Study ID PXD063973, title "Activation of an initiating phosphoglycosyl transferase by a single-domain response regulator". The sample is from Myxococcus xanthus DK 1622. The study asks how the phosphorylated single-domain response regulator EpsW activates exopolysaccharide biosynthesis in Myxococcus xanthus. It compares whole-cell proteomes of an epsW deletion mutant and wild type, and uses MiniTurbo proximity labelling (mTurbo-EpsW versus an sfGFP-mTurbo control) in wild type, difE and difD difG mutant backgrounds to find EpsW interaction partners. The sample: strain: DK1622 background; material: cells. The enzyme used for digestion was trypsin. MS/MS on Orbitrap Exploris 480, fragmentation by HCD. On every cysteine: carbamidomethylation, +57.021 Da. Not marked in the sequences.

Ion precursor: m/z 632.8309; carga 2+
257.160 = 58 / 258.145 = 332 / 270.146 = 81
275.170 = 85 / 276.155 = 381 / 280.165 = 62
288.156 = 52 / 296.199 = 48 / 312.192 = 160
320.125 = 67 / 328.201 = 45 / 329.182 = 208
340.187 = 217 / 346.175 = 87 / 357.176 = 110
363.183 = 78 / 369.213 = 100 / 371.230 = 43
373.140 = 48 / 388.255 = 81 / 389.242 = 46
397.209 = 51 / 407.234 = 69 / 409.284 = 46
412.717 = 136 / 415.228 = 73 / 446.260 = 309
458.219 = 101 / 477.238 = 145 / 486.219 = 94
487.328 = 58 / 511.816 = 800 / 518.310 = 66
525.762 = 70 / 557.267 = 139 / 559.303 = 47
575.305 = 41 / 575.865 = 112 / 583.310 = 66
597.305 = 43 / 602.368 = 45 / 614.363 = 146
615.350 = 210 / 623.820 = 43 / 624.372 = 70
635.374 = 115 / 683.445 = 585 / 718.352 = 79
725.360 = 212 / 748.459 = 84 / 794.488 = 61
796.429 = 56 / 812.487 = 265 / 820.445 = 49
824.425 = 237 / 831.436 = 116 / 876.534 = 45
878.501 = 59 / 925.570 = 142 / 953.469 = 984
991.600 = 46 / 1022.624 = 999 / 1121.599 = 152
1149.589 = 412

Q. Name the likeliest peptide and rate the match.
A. REAAEPAVEPVP, probability 99%

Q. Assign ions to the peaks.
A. y3 = 312.192 | b5 = 557.267 | b7 = 725.360 | b7^2 = 363.183 | b8 = 824.425 | b8^2 = 412.717 | b9 = 953.469 | b9^2 = 477.238 | b10^2 = 525.762 | b11 = 1149.589 | b11^2 = 575.305 | a8 = 796.429 | a11 = 1121.599 | precursor-H2O^2 = 623.820 | int EPAV = 397.209
Looks chimeric with: DKPLEPVVIQK/2 at m/z 633.38, with y2 = 275.170 | y3 = 388.255 | y4 = 487.328 | b5 = 583.310 | y6 = 683.445 | y7 = 812.487 | b8 = 878.501 | y8 = 925.570 | y9 = 1022.624